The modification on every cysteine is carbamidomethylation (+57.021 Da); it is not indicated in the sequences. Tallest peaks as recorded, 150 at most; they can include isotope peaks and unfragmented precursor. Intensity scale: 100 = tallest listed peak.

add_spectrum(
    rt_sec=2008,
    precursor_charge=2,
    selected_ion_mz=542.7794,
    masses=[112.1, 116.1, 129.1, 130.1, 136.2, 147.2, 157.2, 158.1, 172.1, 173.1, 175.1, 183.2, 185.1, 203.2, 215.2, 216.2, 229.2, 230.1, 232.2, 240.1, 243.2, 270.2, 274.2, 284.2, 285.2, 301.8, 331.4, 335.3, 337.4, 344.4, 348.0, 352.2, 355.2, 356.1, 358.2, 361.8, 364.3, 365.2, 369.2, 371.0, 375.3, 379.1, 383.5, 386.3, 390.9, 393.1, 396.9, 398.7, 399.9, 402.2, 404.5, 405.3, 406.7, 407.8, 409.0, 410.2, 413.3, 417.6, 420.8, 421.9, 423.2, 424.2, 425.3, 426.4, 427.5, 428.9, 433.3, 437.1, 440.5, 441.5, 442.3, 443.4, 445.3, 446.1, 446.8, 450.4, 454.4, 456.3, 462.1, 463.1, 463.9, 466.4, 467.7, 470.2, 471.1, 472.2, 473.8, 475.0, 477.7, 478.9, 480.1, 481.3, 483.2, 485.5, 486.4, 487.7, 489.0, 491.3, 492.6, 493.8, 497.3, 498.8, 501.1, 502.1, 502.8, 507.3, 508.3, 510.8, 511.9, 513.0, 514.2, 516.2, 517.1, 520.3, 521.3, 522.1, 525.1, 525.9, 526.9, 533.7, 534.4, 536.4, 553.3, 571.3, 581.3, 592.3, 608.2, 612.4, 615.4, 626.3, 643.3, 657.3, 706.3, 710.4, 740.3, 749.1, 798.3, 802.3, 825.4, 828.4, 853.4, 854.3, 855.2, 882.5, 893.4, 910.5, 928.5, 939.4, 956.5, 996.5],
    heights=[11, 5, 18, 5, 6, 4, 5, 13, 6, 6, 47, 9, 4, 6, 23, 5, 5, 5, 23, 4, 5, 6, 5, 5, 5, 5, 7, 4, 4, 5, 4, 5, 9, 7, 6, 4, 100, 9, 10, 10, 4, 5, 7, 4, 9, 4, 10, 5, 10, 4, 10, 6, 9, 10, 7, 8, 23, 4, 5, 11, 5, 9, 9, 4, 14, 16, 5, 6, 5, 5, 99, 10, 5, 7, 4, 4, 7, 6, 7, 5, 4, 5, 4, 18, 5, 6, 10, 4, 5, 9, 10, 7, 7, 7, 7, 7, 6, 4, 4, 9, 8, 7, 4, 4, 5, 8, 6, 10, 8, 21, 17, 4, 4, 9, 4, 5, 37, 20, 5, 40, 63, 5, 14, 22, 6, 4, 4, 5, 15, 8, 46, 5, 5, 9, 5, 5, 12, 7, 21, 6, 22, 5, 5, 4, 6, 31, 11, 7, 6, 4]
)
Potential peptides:
1. AGNDREPIGR, confident
Modifications: none
Chemical formula: C43H73N17O16
Theoretical neutral mass: 1083.5421 Da
Error: +2.0 ppm
Matched intensity: 41%
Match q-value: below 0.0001
Assigned peaks:
175.1 → y1
232.2 → y2
442.3 → y4
571.3 → y5
364.3 → y6++
421.9 → y7++
956.5 → y8
478.9 → y8++
507.3 → y9++
129.1 → b2
243.2 → b3
358.2 → b4
643.3 → b6
740.3 → b7
853.4 → b8
910.5 → b9
158.1 → y1-NH3
424.2 → y4-H2O
425.3 → y4-NH3
553.3 → y5-H2O
710.4 → y6-NH3
939.4 → y8-NH3
996.5 → y9-NH3
626.3 → b6-NH3
893.4 → b9-NH3
215.2 → a3 or y2-NH3
825.4 → y7-NH3 or a8
533.7 → p-H2O++
443.4 → y4 M+1
854.3 → b8 M+1

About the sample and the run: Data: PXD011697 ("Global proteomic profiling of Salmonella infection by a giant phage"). Sample source (organism): Salmonella phage SPN3US. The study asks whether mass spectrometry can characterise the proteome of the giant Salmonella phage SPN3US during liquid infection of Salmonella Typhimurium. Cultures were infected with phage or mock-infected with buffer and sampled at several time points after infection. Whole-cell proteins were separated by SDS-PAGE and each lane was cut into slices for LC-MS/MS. The protease used was trypsin. Data acquired on Orbitrap Fusion Lumos. Fragment tolerance: 0.5 m/z.